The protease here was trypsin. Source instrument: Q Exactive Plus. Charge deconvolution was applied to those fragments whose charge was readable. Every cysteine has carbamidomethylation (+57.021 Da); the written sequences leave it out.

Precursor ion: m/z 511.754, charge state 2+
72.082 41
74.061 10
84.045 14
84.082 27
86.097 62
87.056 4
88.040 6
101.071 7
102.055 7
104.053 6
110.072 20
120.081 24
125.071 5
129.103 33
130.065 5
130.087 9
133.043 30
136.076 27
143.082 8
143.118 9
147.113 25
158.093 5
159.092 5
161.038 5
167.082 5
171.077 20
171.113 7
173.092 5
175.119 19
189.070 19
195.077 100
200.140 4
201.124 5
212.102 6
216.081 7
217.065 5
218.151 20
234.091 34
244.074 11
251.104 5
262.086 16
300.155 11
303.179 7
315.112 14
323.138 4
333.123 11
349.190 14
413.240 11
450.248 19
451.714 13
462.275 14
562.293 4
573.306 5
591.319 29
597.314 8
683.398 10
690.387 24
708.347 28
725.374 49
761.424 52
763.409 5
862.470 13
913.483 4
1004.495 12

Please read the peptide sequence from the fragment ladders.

Precursor record: m/z 511.754 | charge 2+ | neutral mass 1021.493 Da.

In the y series, reading runs from the C-terminus and begins at water plus a proton (19.018):
y1 147.113: +128.095 = K
y2 218.151: +71.038 = A
y3 349.190: +131.039 = M
y4 462.275: +113.085 = L/I
y5 591.319: +129.044 = E
y6 690.387: +99.068 = V
y7 761.424: +71.037 = A
y8 862.470: +101.046 = T
Going from the last y ion to the whole peptide (MH+): 160.03 = C(+57.02)

From the N-terminus, the b series, with one proton (1.007) as its origin:
b2 262.086: +261.079 = a gap that may be C(+57.02) + T, or M(+15.99) + N (this step gives no order)
b3 333.123: +71.037 = A

With a calculated mass of 1021.494 Da, CTAVELMAK is the matched peptide. The steps do not tell L from I, so the letters chosen there are not shown by the ladders.

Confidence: confident, 99%
Peak assignments:
72.082 → immonium V
74.061 → immonium T
84.045 → immonium E-H2O
84.082 → immonium K-NH3
86.097 → immonium L/I
102.055 → immonium E
104.053 → immonium M
129.103 → y1-H2O
130.087 → y1-NH3
133.043 → a1
143.118 → int(AV-CO)
147.113 → y1
171.113 → int(AV)
173.092 → int(TA)
200.140 → y2-H2O
201.124 → y2-NH3
218.151 → y2
234.091 → a2
244.074 → b2-H2O
262.086 → b2
300.155 → int(AVE)
315.112 → b3-H2O
333.123 → b3
349.190 → y3
413.240 → int(AVEL)
462.275 → y4
573.306 → y5-H2O
591.319 → y5
690.387 → y6
761.424 → y7
862.470 → y8